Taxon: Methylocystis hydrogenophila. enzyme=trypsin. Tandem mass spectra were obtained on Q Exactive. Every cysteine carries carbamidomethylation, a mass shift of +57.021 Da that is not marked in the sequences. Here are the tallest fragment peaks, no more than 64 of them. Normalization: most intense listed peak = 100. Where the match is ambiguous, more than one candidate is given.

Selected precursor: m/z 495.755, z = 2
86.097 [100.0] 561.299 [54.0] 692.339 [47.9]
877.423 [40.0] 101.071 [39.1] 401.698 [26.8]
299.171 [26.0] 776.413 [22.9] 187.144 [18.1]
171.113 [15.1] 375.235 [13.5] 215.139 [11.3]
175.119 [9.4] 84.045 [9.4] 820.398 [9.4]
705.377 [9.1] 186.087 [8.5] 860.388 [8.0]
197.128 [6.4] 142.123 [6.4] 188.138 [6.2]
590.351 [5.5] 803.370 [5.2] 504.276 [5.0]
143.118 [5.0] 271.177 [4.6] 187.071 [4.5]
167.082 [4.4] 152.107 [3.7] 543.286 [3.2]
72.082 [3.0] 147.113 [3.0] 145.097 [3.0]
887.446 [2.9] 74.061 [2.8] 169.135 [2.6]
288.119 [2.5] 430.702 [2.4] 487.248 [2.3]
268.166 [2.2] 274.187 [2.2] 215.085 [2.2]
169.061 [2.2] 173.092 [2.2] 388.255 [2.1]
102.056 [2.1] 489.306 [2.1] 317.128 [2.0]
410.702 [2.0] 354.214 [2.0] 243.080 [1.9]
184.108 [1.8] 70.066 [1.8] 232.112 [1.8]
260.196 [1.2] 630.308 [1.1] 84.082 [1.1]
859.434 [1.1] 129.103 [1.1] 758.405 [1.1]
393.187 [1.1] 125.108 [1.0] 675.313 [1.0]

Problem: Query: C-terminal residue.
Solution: R (arginine).

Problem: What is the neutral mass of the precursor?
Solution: Result 989.495 Da; calc: (m/z − 1.00728) × 2.

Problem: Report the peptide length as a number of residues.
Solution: Length: 9 residues.

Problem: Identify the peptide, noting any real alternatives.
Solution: LGQMGETVR
How sure: 0.99
Other candidates: none

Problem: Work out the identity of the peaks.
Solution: immonium V at 72.082; immonium T at 74.061; immonium E-H2O at 84.045; immonium L/I at 86.097; immonium Q at 101.071; immonium E at 102.056; a2 at 143.118; int(GE-H2O) at 169.061; b2 at 171.113; y1 at 175.119; int(GQ) at 186.087; int(GE) at 187.071; a3 at 271.177; y2 at 274.187; int(GET) at 288.119; b3 at 299.171; int(GQM) at 317.128; y3 at 375.235; y7-H2O 2+ at 401.698; y7 2+ at 410.702; y8-NH3 2+ at 430.702; y4 at 504.276; y5-H2O at 543.286; y5 at 561.299; y6-NH3 at 675.313; y6 at 692.339; y7-NH3 at 803.370; y7 at 820.398; y8-NH3 at 860.388; y8 at 877.423

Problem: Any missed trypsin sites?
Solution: No.

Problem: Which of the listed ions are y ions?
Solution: y1, y2, y3, y4, y5, y6, y7 and y8.

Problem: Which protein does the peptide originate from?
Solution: Large ribosomal subunit protein bL9 (rplI, A0ABX6EFB0, Methylocystis rosea), residues 12 to 20.

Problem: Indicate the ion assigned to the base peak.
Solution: m/z 86.097 is identified as immonium L/I, representing the immonium ion of leucine or isoleucine.